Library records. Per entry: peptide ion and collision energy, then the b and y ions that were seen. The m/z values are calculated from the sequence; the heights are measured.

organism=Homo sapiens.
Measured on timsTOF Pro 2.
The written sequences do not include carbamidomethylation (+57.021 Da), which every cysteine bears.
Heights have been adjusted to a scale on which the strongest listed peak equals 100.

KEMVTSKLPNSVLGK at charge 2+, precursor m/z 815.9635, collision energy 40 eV
389.1853 39 (b3)
416.2867 50 (y4)
488.2537 55 (b4)
503.3188 55 (y5)
589.3014 28 (b5)
617.3617 39 (y6)
676.3334 42 (b6)
714.4145 100 (y7)
804.4284 77 (b7)
827.4985 62 (y8)
917.5125 49 (b8)
955.5935 53 (y9)
1014.5652 19 (b9)
1042.6255 53 (y10)
1143.6732 35 (y11)
1314.7086 31 (b12)
1373.7821 32 (y13)
1427.7926 8 (b13)

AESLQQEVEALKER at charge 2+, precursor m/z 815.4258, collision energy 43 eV
201.0870 50 (b2)
288.1190 100 (b3)
304.1616 30 (y2)
401.2031 45 (b4)
432.2565 29 (y3)
529.2617 45 (b5)
545.3406 29 (y4)
616.3777 24 (y5)
657.3203 13 (b6)
745.4203 42 (y6)
786.3629 6 (b7)
844.4887 32 (y7)
885.4312 33 (b8)
973.5313 38 (y8)
1014.4738 65 (b9)
1085.5110 6 (b10)
1101.5898 38 (y9)
1229.6484 14 (y10)
1342.7325 25 (y11)
1429.7645 23 (y12)

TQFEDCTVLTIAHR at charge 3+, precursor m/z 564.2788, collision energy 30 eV
230.1135 52 (b2)
312.1779 42 (y2)
383.2150 82 (y3)
496.2990 45 (y4)
535.7924 19 (y9^2)
593.3058 71 (y10^2)
597.3467 76 (y5)
710.4308 46 (y6)
731.3614 100 (y12^2)
809.4992 62 (y7)
882.3298 42 (b7)
910.5469 44 (y8)
981.3983 18 (b8)
1070.5775 32 (y9)
1094.4823 46 (b9)
1185.6045 55 (y10)

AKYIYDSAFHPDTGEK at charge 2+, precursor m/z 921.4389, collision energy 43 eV
363.2027 59 (b3)
476.2867 100 (b4)
639.3501 62 (b5)
646.3043 63 (y6)
912.4462 74 (b8)
930.4316 36 (y8)
1059.5145 60 (b9)
1088.5007 10 (y10)
1196.5735 37 (b10)
1203.5277 61 (y11)
1366.5909 30 (y12)
1479.6750 24 (y13)

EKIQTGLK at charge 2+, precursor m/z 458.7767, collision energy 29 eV
258.1448 94 (b2)
260.1969 63 (y2)
317.2183 83 (y3)
371.2289 74 (b3)
418.2660 87 (y4)
546.3246 57 (y5)
657.3566 30 (b6)
659.4086 100 (y6)
770.4407 51 (b7)
787.5036 26 (y7)

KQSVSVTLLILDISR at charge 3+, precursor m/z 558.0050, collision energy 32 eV
522.3266 7 (y9^2)
603.3461 7 (y5)
629.3617 100 (b6)
716.4301 73 (y6)
730.4094 48 (b7)
1415.8468 7 (y13)

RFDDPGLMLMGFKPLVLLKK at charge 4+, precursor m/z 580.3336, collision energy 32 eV
534.2307 58 (b4)
637.4069 50 (y11^2)
688.3049 43 (b6)
693.9489 48 (y12^2)
801.3890 100 (b7)
810.5811 57 (y7)
932.4294 36 (b8)
1045.5135 19 (b9)

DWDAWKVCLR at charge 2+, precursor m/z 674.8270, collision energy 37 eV
302.1135 57 (b2)
417.1405 51 (b3)
448.2337 56 (y3)
488.1776 59 (b4)
547.3021 100 (y4)
675.3970 63 (y5)
861.4764 46 (y6)
901.4203 32 (b7)
932.5135 45 (y7)
1047.5404 31 (y8)
1061.4509 26 (b8)
1174.5350 30 (b9)
1233.6198 26 (y9)

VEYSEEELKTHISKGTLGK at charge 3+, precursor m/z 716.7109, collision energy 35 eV
229.1183 41 (b2)
317.2183 25 (y3)
392.1816 31 (b3)
475.2875 18 (y5)
479.2137 20 (b4)
521.3062 24 (y10^2)
585.3537 29 (y11^2)
603.3824 21 (y6)
641.8957 22 (y12^2)
673.3171 37 (b11^2)
690.4145 23 (y7)
706.4170 31 (y13^2)
737.2988 23 (b6)
770.9383 29 (y14^2)
803.4985 15 (y8)
835.4596 19 (y15^2)
878.9756 93 (y16^2)
940.5574 8 (y9)
960.5073 100 (y17^2)
979.4255 24 (b8)
1025.0286 31 (y18^2)
1041.6051 12 (y10)
1208.5681 11 (b10)
1282.7842 16 (y12)

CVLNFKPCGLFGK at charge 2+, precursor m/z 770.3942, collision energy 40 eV
351.2027 74 (y3)
487.2333 95 (b4)
521.3082 96 (y5)
634.3018 77 (b5)
778.3916 83 (y7)
906.4866 42 (y8)
1019.4801 69 (b8)
1076.5016 100 (b9)
1167.5979 67 (y10)
1280.6820 74 (y11)
1393.6755 96 (b12)

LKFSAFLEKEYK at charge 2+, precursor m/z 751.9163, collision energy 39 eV
242.1863 41 (b2)
310.1761 66 (y2)
389.2547 62 (b3)
439.2187 33 (y3)
476.2867 60 (b4)
547.3239 29 (b5)
567.3137 100 (y4)
694.3923 27 (b6)
696.3563 34 (y5)
809.4404 41 (y6)
936.5189 52 (b8)
956.5088 24 (y7)
1027.5459 54 (y8)
1064.6139 43 (b9)
1114.5779 42 (y9)
1193.6565 41 (b10)
1261.6464 35 (y10)

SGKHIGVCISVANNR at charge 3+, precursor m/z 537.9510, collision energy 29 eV
330.6748 4 (y6^2)
340.1979 62 (b7^2)
403.2048 20 (y3)
420.2133 100 (b8^2)
474.2419 71 (y4)
476.7553 30 (b9^2)
516.7664 49 (y9^2)
520.2713 25 (b10^2)
523.2987 30 (b5)
569.8055 35 (b11^2)
573.3104 58 (y5)
580.3202 40 (b6)
601.8192 42 (y11^2)
660.3423 77 (y6)
662.3455 19 (b13^2)
670.3486 54 (y12^2)
679.3886 12 (b7)
734.3961 25 (y13^2)
762.9068 15 (y14^2)
773.4265 63 (y7)
839.4193 57 (b8)
933.4571 32 (y8)
952.5033 14 (b9)
1039.5353 4 (b10)